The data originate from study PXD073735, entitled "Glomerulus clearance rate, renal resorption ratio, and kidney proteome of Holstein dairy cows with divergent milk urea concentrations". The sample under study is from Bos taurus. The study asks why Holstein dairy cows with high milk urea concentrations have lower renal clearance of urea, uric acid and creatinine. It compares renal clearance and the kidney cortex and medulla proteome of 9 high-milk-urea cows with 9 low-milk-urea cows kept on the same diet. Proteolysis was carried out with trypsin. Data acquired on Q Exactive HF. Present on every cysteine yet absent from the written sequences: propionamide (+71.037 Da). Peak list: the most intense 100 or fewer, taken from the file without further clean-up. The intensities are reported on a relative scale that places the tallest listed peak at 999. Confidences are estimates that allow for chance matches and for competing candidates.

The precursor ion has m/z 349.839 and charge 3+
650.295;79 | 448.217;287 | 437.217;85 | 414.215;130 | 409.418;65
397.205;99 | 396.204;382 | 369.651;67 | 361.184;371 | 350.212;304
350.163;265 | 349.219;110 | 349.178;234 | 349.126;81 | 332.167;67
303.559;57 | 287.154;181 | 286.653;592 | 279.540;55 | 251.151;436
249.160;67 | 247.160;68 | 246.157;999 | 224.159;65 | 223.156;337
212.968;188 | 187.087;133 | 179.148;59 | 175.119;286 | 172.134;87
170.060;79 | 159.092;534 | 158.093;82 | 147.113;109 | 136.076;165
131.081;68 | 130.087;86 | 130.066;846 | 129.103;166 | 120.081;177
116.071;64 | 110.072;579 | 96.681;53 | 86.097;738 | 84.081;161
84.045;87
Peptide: HIYWSDAR
Chance of being right: 0.99
Modifications: none | Molecular formula: C48H66N14O13 | Bonds covered: 6 of 7 | Species: Bos taurus | Measured neutral mass: 1046.495 Da | Order taken from the database: H1-I2
Assignments:
immonium L/I 86.097
immonium H 110.072
immonium Y 136.076
y(1)-NH3 158.093
immonium W 159.092
y(1) 175.119
a(2) 223.156
a(2) M+1 224.159
y(2) 246.157
y(2) M+1 247.160
b(2) 251.151
y(3) 361.184
b(3)-H2O 396.204
b(3)-H2O M+1 397.205
b(3) 414.215
y(4) 448.217